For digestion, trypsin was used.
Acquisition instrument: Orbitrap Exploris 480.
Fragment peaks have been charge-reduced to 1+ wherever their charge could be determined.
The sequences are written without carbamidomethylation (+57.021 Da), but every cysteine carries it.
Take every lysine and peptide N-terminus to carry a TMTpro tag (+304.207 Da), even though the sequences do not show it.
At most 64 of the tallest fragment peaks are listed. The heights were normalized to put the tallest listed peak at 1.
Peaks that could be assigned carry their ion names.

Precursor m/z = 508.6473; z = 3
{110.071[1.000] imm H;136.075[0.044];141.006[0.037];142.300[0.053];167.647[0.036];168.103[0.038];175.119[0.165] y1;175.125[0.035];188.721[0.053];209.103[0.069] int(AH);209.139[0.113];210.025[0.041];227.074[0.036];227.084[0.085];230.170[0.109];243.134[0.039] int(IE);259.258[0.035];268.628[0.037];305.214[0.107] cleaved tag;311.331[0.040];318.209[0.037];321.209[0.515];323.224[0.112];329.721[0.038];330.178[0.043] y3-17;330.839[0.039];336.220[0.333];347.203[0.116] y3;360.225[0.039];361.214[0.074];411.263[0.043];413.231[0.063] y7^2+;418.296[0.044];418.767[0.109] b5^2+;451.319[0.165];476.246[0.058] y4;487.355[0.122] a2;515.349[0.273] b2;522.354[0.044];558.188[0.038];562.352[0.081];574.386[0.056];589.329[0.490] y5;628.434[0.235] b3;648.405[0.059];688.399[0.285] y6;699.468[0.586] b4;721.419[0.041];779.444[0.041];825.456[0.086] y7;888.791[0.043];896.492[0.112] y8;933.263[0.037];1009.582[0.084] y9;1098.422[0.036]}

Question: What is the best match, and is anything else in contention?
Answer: PLLAHVIETAR, probability 99%

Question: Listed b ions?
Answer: b2, b3, b4 and b5.

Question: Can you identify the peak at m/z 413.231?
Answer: The peak at m/z 413.231 belongs to y7^2+, i.e. the last 7 residues (HVIETAR), charge 2+.

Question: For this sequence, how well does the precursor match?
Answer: Theory gives m/z 508.6458; the error is then +2.9 ppm.

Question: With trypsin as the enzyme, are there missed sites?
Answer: No, none.